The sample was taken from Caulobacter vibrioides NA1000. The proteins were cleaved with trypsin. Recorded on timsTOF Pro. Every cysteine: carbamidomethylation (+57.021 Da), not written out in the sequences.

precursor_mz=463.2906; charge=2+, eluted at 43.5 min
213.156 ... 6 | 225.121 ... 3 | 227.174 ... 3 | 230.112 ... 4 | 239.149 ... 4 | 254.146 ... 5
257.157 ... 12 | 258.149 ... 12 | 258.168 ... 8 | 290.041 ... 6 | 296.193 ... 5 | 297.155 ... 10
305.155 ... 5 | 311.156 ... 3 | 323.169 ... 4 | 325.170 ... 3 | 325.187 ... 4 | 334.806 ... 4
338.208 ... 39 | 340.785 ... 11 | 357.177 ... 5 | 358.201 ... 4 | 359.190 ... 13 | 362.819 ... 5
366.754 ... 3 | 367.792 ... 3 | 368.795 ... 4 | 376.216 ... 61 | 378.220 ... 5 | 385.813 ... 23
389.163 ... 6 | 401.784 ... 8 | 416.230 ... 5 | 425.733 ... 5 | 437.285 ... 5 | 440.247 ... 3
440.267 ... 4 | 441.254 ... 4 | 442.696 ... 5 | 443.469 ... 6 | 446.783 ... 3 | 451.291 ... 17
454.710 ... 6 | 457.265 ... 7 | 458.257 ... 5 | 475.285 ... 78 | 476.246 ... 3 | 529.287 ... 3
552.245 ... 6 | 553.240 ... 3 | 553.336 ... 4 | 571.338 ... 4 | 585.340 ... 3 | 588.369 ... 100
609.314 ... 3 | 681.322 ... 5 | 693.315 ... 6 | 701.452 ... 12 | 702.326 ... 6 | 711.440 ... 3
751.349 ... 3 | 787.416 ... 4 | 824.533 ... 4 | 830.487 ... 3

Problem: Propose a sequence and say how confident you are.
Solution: [-17.0265]-QILLVTQK
Est. probability: 0.99

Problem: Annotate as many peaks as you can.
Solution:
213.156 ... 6 unknown | 225.121 ... 3 b2 | 227.174 ... 3 int IL | 230.112 ... 4 int TQ | 239.149 ... 4 unknown | 254.146 ... 5 unknown
257.157 ... 12 unknown | 258.149 ... 12 y2-NH3 | 258.168 ... 8 unknown | 290.041 ... 6 unknown | 296.193 ... 5 unknown | 297.155 ... 10 unknown
305.155 ... 5 unknown | 311.156 ... 3 unknown | 323.169 ... 4 unknown | 325.170 ... 3 unknown | 325.187 ... 4 unknown | 334.806 ... 4 unknown
338.208 ... 39 b3 | 340.785 ... 11 unknown | 357.177 ... 5 unknown | 358.201 ... 4 y3-H2O | 359.190 ... 13 y3-NH3 | 362.819 ... 5 unknown
366.754 ... 3 unknown | 367.792 ... 3 unknown | 368.795 ... 4 unknown | 376.216 ... 61 y3 | 378.220 ... 5 unknown | 385.813 ... 23 unknown
389.163 ... 6 unknown | 401.784 ... 8 unknown | 416.230 ... 5 unknown | 425.733 ... 5 unknown | 437.285 ... 5 unknown | 440.247 ... 3 unknown
440.267 ... 4 unknown | 441.254 ... 4 unknown | 442.696 ... 5 unknown | 443.469 ... 6 unknown | 446.783 ... 3 unknown | 451.291 ... 17 b4
454.710 ... 6 unknown | 457.265 ... 7 unknown | 458.257 ... 5 y4-NH3 | 475.285 ... 78 y4 | 476.246 ... 3 unknown | 529.287 ... 3 unknown
552.245 ... 6 unknown | 553.240 ... 3 unknown | 553.336 ... 4 unknown | 571.338 ... 4 y5-NH3 | 585.340 ... 3 unknown | 588.369 ... 100 y5
609.314 ... 3 unknown | 681.322 ... 5 unknown | 693.315 ... 6 unknown | 701.452 ... 12 y6 | 702.326 ... 6 unknown | 711.440 ... 3 unknown
751.349 ... 3 unknown | 787.416 ... 4 unknown | 824.533 ... 4 unknown | 830.487 ... 3 unknown

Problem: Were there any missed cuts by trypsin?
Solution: It has none.

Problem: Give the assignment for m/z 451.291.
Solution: The peak at m/z 451.291 is assigned to b4, which represents the first 4 residues (QILL), charge 1+.

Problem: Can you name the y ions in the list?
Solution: y3, y4, y5 and y6.